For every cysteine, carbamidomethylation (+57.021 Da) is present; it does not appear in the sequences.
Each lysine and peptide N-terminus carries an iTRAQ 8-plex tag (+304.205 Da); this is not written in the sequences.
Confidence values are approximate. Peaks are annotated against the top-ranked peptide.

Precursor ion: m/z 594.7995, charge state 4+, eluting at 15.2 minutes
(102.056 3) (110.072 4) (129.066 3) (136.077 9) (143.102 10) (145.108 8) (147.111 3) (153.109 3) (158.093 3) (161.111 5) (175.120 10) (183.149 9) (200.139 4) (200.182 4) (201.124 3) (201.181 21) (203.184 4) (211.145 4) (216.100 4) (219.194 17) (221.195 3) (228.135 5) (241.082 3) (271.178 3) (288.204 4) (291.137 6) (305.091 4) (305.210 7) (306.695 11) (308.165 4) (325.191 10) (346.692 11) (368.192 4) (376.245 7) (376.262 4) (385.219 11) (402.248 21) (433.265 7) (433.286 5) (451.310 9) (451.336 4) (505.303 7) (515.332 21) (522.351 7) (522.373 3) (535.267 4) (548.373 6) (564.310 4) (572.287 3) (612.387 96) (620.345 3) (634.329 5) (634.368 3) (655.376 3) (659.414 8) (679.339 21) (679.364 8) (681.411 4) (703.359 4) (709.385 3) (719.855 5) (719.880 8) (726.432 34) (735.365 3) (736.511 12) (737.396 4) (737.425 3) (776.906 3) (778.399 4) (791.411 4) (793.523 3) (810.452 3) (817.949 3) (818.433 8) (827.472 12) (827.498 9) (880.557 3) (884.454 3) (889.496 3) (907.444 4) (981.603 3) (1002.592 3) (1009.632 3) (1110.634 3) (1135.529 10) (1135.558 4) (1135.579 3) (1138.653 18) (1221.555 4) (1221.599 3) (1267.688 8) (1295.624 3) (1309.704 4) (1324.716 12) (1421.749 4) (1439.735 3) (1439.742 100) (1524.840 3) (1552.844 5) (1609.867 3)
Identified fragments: 110.072: imm(H); 136.077: imm(Y); 305.210: tag ion; 376.245: b1+; 433.265: b2+; 451.310: y1+; 522.351: y2+; 564.310: b3+; 659.414: y3+; 679.339: b4+; 735.365: y10++; 778.399: b5+; 889.496: y5+; 907.444: b6+; 1002.592: y6+; 1309.704: y9+
Top candidate: AGMDVECGSYLTEHAK
How sure: good
Mods: only the fixed ones
Calculated monoisotopic mass: 2375.1711 Da
Intensity explained: 13%
Backbone bonds with an ion: 12 of 15
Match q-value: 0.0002

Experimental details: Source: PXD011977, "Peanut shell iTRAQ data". The sample analysed here came from Arachis hypogaea. Sample conditions: run type: fraction series; material: shell; extract: high-pH reversed-phase peptide fraction; itraq channels: mixed treatment conditions. The proteins underwent trypsin digestion. Spectra were acquired on TripleTOF 5600.